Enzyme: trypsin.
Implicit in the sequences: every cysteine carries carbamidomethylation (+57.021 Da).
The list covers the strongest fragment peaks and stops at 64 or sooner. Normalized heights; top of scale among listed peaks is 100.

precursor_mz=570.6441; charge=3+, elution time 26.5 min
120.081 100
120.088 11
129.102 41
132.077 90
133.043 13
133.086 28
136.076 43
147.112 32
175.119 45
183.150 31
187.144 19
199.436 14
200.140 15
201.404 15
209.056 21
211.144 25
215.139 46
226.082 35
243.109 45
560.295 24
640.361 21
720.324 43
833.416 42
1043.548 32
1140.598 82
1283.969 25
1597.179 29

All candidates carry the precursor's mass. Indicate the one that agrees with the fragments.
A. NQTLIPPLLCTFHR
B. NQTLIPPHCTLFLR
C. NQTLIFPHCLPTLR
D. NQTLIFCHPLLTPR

A (NQTLIPPLLCTFHR). Match counts for b and y ions: 7 for A, 4 for B, 3 for C and 3 for D.

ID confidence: 99%
Peak identities:
120.081	imm(F)
1140.598	y9
215.139	int TL
175.119	y1
243.109	b2
720.324	y5
833.416	y6
226.082	b2-17
1043.548	y8
183.150	int IP-28
211.144	int IP
560.295	y4
187.144	int TL-28
133.043	imm(C(cam))